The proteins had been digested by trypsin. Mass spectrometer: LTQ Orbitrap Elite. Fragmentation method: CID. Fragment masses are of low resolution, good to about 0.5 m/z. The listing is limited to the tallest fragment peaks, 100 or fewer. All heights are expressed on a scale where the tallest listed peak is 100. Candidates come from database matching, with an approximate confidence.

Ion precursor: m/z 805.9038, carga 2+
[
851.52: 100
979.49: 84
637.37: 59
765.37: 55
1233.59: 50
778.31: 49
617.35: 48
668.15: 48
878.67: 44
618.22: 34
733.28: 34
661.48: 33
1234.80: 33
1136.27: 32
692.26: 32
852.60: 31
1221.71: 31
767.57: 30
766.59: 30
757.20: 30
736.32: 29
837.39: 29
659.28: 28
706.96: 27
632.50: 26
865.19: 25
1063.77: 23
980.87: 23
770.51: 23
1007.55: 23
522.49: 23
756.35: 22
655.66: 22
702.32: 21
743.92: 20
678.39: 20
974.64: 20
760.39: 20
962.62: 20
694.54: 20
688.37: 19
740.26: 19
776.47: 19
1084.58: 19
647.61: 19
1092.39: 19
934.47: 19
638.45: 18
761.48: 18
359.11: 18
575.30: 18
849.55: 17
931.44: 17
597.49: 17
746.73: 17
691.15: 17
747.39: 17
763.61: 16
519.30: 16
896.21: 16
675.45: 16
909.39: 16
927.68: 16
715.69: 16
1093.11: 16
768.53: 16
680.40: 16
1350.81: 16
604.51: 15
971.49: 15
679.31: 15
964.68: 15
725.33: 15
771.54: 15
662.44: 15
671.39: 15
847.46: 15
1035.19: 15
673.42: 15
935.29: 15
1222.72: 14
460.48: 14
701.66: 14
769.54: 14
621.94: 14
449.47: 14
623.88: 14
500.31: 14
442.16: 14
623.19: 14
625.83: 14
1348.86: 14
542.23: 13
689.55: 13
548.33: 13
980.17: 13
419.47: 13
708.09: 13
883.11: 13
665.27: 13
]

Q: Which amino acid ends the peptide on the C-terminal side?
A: Arginine, written R.

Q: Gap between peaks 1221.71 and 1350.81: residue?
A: The residue mass of glutamate (E) is 129.04, which matches the gap of 129.10.

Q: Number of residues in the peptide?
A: It has 13 residues.

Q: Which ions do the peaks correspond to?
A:
- y4, 522.49
- y5 +D, 637.37
- y7 +DV, 851.52
- y8 +Q, 979.49
- y10 +EL, 1221.71
- y11 +E, 1350.81
- b4, 519.30
- b5 +L, 632.50
- b6 +Q, 760.39
- y5 13C, 638.45
- y7 13C, 852.60
- y10 13C, 1222.72

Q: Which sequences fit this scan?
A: IFEELQDVDYLAR
Chance of being right: 0.99

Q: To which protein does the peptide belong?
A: START domain-containing protein (LOC123149695, A0A3B6RSH3, Triticum aestivum), residues 220 to 232 (not unique: other genes encoding it, 4).

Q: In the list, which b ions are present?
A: b4, b5 and b6.

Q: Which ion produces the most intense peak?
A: You are looking at y7 at m/z 851.52, which corresponds to the last 7 residues (DVDYLAR), charge 1+.